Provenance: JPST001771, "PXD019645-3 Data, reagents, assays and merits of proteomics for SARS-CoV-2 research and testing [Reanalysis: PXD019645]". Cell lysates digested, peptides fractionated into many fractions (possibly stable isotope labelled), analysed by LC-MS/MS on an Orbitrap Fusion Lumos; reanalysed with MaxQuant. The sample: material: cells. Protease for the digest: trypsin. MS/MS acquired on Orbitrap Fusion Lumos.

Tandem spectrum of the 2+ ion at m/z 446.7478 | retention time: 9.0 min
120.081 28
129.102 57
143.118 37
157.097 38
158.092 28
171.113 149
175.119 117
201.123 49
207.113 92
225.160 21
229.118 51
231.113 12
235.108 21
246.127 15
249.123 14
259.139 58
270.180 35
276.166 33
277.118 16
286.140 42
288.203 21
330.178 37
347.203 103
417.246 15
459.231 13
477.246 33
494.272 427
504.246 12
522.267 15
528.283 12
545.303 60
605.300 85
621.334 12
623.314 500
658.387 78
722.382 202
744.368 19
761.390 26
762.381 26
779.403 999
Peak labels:
120.081	imm. F
158.092	y1-NH3
175.119	y1
207.113	a2
235.108	b2
288.203	y2
330.178	b3-H2O
417.246	y3
545.303	y4
658.387	y5
Potential peptides:
1. SFIQELR 0.99
Modifications: none | Monoisotopic mass: 891.4814 Da | Precursor mass error: -0.4 ppm | Cleavages seen: 5 of 6 | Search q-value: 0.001 | Order taken from the database: S1-F2